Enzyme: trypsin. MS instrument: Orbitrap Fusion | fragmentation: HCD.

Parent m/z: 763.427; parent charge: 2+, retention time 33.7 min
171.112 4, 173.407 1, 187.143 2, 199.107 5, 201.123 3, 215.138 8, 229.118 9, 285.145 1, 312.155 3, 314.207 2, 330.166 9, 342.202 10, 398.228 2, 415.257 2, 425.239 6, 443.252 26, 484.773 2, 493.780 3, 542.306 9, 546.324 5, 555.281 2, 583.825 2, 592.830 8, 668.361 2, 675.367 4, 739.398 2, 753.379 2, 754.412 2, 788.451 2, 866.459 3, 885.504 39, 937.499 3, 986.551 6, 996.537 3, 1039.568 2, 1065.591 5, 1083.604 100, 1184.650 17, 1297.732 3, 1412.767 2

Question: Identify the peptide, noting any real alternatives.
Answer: LN[+0.9840]ITPTPLESQLAK
Match probability: 99%

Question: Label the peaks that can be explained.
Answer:
y10	1083.604
y8	885.504
b4	443.252
y11	1184.650
b3	342.202
y10^2	542.306
b2	229.118
int(N[+0.9840]IT)	330.166
int(IT)	215.138
y11^2	592.830
y9	986.551
b4-H2O	425.239
int(TP)	199.107
y10-H2O	1065.591
y5	546.324
int(TP-CO)	171.112
y6	675.367
a2	201.123
int(N[+0.9840]IT-H2O)	312.155
y9^2	493.780
y12	1297.732
int(PLESQL)	668.361
int(IT-CO)	187.143
y9-H2O^2	484.773
y7	788.451
y11-H2O^2	583.825
a4	415.257
a3	314.207
y13	1412.767
int(PLESQ)	555.281

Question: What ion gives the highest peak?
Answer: The peak at m/z 1083.604 comes from y10, that is, the last 10 residues (PTPLESQLAK), charge 1+.

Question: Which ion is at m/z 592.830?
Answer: mz=592.830; ion=y11^2; description=the last 11 residues (TPTPLESQLAK), charge 2+

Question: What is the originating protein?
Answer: Foldase protein PrsA (prsA, A0A0D8FUV8), residues 96 to 109.